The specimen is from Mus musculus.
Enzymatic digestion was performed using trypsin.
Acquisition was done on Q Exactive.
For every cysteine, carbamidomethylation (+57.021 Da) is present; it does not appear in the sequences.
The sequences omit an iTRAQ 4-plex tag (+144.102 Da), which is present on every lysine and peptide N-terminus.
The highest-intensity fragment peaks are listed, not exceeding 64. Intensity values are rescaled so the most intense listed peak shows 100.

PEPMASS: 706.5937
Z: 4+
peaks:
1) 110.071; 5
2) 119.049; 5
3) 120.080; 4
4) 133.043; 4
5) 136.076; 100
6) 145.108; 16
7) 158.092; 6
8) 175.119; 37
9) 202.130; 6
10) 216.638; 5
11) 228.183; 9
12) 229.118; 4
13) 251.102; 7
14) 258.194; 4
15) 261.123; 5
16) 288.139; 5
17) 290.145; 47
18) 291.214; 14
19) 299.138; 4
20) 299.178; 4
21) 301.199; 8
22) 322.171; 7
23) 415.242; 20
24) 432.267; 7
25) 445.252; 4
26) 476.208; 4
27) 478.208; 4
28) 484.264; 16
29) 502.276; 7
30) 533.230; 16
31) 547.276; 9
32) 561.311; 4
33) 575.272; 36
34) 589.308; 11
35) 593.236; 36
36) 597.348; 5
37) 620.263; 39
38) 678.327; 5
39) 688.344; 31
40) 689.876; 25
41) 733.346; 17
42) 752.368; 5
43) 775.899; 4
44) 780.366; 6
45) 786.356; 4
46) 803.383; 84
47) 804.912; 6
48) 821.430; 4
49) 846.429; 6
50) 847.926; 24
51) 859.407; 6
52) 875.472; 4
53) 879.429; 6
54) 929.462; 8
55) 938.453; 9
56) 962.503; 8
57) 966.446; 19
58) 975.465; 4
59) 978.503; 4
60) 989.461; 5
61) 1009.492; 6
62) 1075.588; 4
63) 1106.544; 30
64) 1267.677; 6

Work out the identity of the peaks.
| m/z | ion |
|---|---|
| 133.043 | Imm-C(cam) |
| 136.076 | Imm-Y |
| 145.108 | whole tag |
| 158.092 | y1-NH3 |
| 175.119 | y1 |
| 202.130 | b1 |
| 229.118 | int ID |
| 251.102 | int YS |
| 261.123 | int PY |
| 290.145 | y2 |
| 301.199 | b2 |
| 415.242 | b3 |
| 445.252 | int GDK |
| 476.208 | y4 |
| 502.276 | int GGDK |
| 533.230 | y5 |
| 547.276 | a4 |
| 575.272 | b4 |
| 620.263 | y6 |
| 689.876 | y11++ |
| 733.346 | y7 |
| 775.899 | y13++ |
| 786.356 | b6-NH3 |
| 803.383 | b6 |
| 846.429 | y8 |
| 847.926 | y15++ |
| 859.407 | b13++ |
| 929.462 | y16++ |
| 938.453 | a7 |
| 966.446 | b7 |
| 989.461 | b15++ |
| 1009.492 | y9 |
| 1106.544 | y10 |

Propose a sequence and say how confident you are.
  GVNCIDYYSGGDKPYLISGADDR (0.99)

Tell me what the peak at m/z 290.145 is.
The annotation at m/z 290.145 is y2, which stands for the last 2 residues (DR), charge 1+.

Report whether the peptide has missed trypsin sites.
No, none.